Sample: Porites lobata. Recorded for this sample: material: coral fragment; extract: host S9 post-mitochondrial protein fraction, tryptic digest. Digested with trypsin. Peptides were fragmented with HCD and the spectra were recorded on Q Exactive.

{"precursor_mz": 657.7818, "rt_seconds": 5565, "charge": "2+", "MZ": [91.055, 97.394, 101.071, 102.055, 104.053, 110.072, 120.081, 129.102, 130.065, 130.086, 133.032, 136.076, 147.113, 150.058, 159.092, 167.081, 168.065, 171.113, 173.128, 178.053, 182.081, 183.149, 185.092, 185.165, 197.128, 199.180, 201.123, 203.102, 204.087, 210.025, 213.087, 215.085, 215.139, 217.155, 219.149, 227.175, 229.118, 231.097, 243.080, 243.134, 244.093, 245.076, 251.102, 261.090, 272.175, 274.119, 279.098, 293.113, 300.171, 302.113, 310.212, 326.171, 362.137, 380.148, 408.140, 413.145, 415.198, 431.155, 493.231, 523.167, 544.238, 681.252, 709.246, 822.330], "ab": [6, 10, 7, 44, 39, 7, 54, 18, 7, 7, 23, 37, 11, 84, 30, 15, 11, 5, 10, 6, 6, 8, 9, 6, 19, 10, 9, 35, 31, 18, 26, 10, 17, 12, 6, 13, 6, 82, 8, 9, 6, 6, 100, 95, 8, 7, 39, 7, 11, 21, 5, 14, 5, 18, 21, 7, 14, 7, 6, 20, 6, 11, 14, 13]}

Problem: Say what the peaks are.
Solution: 150.06 y1 +M, 380.15 y3 +TE, 493.23 y4 +L, 279.10 b2 +DY, 408.14 b3 +E, 523.17 b4 +D, 709.25 b5 +W, 822.33 b6 +L, 362.14 y3-H2O, 261.09 b2-H2O, 251.10 a2, 681.25 a5, 197.13 int. LT-H2O, 199.18 int. LL-CO, 203.10 int. TE-CO, 213.09 int. TE-H2O, 215.14 int. LT, 227.18 int. LL, 231.10 int. TE, 245.08 int. ED, 272.18 int. WL-CO, 274.12 int. DW-CO, 293.11 int. YE, 300.17 int. WL, 302.11 int. DW, 413.15 int. EDW-H2O, 415.20 int. DWL, 431.16 int. EDW, 544.24 int. EDWL, 102.06 Imm-E, 104.05 Imm-M, 136.08 Imm-Y, 159.09 Imm-W

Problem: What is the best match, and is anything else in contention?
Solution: DYEDWLLTEM - almost certain